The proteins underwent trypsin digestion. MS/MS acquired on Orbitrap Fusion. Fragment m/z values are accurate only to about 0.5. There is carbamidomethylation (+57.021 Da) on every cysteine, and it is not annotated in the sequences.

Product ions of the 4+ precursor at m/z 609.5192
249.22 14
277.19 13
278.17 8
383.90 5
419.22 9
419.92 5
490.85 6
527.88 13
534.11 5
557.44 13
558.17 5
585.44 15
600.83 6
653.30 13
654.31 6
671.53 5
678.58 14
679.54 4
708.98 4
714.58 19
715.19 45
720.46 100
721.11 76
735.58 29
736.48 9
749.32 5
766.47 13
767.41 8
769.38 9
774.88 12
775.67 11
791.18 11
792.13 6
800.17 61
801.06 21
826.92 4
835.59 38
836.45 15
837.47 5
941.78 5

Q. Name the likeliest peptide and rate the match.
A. IYFDNLAENWDNLCHHDMK, very strong, 99%

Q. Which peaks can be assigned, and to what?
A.
m/z 249.22: a2
m/z 277.19: b2
m/z 419.22: b7++
m/z 490.85: y11+++
m/z 527.88: y8++ or y12-H2O+++
m/z 557.44: y13+++
m/z 585.44: y9++
m/z 653.30: b5
m/z 654.31: b5 M+1
m/z 671.53: y16+++
m/z 678.58: y10++
m/z 720.46: y17+++ or b17+++
m/z 735.58: y11++
m/z 749.32: b6-NH3
m/z 766.47: b6
m/z 767.41: b6 M+1
m/z 774.88: y18+++
m/z 800.17: y12++
m/z 835.59: y13++

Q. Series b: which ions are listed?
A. b2, b5, b6 and b7.

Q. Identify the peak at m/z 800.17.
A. It is y12++ at m/z 800.17: the last 12 residues (ENWDNLCHHDMK), charge 2+.

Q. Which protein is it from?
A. SAM-dependent methyltransferase (B2M23_02640, A0AAC9QRE1), residues 8 to 26.

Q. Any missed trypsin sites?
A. Count: 0.